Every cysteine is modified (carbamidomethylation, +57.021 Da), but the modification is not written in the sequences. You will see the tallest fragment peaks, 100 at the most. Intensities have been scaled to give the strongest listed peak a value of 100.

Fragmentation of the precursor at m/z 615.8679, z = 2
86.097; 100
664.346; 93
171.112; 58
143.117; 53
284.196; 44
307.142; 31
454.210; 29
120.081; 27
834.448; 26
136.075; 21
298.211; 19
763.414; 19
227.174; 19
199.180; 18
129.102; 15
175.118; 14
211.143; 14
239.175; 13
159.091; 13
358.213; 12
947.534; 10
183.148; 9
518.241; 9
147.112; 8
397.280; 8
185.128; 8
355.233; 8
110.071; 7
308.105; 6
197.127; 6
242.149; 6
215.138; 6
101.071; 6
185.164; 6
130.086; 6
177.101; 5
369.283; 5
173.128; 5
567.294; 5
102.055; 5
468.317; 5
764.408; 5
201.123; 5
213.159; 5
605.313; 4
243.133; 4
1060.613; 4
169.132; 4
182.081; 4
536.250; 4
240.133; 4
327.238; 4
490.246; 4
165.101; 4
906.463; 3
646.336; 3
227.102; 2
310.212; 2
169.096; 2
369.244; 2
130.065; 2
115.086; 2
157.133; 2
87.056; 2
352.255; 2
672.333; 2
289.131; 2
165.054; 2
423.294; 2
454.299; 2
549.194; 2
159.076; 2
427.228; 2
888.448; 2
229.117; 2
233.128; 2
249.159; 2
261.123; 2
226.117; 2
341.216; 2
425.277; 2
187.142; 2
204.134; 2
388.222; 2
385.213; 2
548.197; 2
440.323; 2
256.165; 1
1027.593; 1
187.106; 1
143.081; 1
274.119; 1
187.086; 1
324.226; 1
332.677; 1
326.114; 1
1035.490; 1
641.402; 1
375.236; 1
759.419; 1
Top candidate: AVLLAVPLFCK
Estimated probability: 99%
PTMs: only the fixed ones
Share of listed intensity explained: 76%
Bond coverage: 9 of 10
Neutral mass: 1229.721 Da
Residues the ladder does not order: A1-V2
Labelled peaks:
mz,ion
147.112,y1+
307.142,y2+
454.210,y3+
567.294,y4+
664.346,y5+
332.677,y5++
763.414,y6+
834.448,y7+
947.534,y8+
1060.613,y9+
171.112,b2+
284.196,b3+
397.280,b4+
468.317,b5+
129.102,y1-H2O+
130.086,y1-NH3+
289.131,y2-H2O+
143.117,a2+
369.283,a4+
440.323,a5+
157.133,int(LA-CO)
169.132,int(VP-CO)
183.148,int(PL-CO)
185.128,int(LA)
185.164,int(VL-CO)
197.127,int(VP)
199.180,int(LL-CO)
211.143,int(PL)
213.159,int(VL)
227.174,int(LL)
298.211,int(LLA)
308.105,int(FC)
310.212,int(VPL)
358.213,int(PLF)
518.241,int(PLFC)
86.097,L/I immonium
120.081,F immonium

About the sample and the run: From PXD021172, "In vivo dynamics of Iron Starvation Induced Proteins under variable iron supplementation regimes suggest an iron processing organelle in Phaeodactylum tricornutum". The sample comes from Phaeodactylum tricornutum. Sample details: material: cells. Proteolysis was carried out with trypsin. Instrument used: Q Exactive Plus.